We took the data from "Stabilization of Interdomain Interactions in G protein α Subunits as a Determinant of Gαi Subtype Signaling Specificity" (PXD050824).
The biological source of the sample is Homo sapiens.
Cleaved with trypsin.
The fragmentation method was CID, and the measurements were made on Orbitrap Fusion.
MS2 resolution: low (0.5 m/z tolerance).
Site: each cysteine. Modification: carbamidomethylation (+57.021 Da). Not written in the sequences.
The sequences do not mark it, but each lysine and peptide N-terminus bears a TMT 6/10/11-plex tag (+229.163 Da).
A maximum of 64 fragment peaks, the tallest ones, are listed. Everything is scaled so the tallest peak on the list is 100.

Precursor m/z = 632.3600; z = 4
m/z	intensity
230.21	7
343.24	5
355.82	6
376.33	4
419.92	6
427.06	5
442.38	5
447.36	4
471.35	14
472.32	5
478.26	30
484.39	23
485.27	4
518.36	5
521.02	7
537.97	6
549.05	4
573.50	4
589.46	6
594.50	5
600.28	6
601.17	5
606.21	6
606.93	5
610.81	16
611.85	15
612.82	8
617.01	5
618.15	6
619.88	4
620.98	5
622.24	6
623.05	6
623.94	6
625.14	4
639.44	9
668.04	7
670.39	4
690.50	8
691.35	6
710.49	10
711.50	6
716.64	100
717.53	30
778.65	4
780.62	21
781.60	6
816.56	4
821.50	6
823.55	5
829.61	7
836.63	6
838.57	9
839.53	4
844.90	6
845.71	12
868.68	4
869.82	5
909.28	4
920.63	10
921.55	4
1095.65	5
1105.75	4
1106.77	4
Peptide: QIPAAQEQPFIVSNQNKR [99%]
Theoretical neutral mass: 2525.4120 Da
Precursor mass error: -0.4 ppm
Intensity explained: 43%
Fragment annotation:
668.04,y9^2
716.64,y10^2
478.26,y10^3
780.62,y11^2
909.28,y13^2
471.35,b2
639.44,b4
710.49,b5
838.57,b6
484.39,b7^2
1095.65,b8
821.50,b6-17
472.32,b2 isotope
839.53,b6 isotope